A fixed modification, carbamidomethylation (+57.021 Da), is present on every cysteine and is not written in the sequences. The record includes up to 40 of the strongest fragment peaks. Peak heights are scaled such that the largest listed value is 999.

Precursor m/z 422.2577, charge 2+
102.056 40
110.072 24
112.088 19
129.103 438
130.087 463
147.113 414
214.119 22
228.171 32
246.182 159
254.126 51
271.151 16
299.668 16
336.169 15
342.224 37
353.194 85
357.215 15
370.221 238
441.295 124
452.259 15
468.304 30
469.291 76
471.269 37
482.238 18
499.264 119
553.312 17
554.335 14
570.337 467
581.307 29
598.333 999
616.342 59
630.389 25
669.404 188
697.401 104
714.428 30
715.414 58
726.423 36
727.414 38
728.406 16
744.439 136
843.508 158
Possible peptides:
  VNRVEVK - 99%
PTMs: none
Chemical formula: C36H66N12O11
Precursor mass error: +4.1 ppm
Bond coverage: 6 of 6
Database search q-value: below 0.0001
Annotated peaks:
102.056 → Imm-E
112.088 → Imm-R-NH3
129.103 → y1-H2O
130.087 → y1-NH3
147.113 → y1
214.119 → b2
228.171 → y2-H2O
246.182 → y2
271.151 → int(NR)
299.668 → b5++
342.224 → a3
353.194 → b3-NH3
357.215 → y3-H2O
370.221 → b3
441.295 → a4
452.259 → b4-NH3
469.291 → b4
499.264 → int(NRVE)
570.337 → a5
581.307 → b5-NH3
598.333 → b5
630.389 → y5
669.404 → a6
697.401 → b6
726.423 → y6-H2O
727.414 → y6-NH3
744.439 → y6
843.508 → parent

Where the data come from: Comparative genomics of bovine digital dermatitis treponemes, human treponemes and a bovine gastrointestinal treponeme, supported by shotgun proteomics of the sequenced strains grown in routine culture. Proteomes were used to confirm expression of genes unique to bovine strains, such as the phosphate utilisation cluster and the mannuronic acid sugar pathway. Sample conditions: material: cell pellet. Protein cleavage by trypsin. Data acquired on Q Exactive.